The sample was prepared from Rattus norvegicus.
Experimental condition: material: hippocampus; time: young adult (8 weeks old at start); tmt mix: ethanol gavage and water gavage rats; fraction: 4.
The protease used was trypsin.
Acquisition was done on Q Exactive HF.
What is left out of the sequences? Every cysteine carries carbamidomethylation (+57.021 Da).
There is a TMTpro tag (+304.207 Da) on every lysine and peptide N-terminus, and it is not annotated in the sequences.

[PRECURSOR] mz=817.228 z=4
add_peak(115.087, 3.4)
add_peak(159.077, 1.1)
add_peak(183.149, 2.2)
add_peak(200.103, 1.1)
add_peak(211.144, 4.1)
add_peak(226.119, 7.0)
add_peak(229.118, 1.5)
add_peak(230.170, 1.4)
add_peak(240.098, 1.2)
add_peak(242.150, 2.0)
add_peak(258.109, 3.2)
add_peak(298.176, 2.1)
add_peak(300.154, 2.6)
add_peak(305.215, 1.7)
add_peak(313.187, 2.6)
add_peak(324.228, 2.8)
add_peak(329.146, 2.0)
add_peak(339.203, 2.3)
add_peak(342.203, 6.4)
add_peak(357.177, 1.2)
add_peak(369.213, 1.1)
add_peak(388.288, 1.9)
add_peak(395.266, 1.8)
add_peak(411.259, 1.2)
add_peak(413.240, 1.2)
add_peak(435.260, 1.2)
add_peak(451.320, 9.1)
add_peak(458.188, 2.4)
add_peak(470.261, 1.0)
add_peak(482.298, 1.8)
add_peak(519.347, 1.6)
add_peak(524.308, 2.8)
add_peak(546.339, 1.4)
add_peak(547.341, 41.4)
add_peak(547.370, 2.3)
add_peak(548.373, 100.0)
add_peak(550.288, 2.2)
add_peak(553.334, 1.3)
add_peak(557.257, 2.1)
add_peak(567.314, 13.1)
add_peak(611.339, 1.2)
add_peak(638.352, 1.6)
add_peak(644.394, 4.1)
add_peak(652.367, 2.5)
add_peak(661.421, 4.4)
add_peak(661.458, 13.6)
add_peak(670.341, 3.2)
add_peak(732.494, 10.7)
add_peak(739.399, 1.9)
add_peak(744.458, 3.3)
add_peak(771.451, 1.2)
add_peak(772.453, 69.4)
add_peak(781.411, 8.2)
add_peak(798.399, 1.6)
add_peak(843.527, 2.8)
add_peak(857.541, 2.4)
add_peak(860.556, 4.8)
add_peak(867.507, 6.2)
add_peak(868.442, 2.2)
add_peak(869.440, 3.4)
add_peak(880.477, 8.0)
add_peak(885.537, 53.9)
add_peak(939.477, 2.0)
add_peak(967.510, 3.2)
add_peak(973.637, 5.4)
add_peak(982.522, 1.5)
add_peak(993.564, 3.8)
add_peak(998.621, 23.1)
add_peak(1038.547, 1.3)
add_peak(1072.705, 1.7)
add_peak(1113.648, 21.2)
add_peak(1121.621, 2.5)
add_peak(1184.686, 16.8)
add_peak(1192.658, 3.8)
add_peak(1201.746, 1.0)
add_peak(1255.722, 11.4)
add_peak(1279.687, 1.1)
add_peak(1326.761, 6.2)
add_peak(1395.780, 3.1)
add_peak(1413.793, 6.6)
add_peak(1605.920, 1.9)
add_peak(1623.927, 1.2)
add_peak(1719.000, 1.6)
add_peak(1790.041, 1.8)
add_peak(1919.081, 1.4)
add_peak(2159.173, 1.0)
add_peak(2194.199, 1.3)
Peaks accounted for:
ion	m/z
internal-AS	159.077
internal-IP-CO	183.149
internal-QA	200.103
internal-IP	211.144
internal-PQ	226.119
internal-LD	229.118
internal-EQ-H2O	240.098
internal-QL	242.150
internal-EQ	258.109
internal-SPL	298.176
internal-LDA	300.154
cleaved tag	305.215
internal-LQA	313.187
internal-PLI	324.228
internal-AEQ	329.146
internal-IPQ	339.203
internal-LLD	342.203
internal-QEV	357.177
internal-ASPL	369.213
internal-PLIA	395.266
internal-SPLI	411.259
internal-LLDA	413.240
y1	451.320
internal-AEQE	458.188
internal-QLLD	470.261
a2	519.347
internal-PLIAE	524.308
b2	547.341
y2	548.373
internal-PQLLD	567.314
internal-PQLLDA	638.352
b3	644.394
internal-PLIAEQ	652.367
y3	661.458
y4	732.494
a4	744.458
b4	772.453
y5-NH3	843.527
a5	857.541
y5	860.556
b5	885.537
y6	973.637
b6	998.621
y7	1072.705
b7	1113.648
b8	1184.686
y8	1201.746
b9	1255.722
b10	1326.761
b11-H2O	1395.780
b11	1413.793
b13-H2O	1605.920
b13	1623.927
b14-H2O	1719.000
b15-H2O	1790.041
b16-H2O	1919.081
b18	2194.199
Top candidate: EIPQLLDAAASPLIAEQEVLQALPK (99%)
Formula: C136[13C]14H251N31[15N]4O44
Calculated mass: 3264.8830 Da
Bonds covered: 19 of 24
Observed mass: 3264.883 Da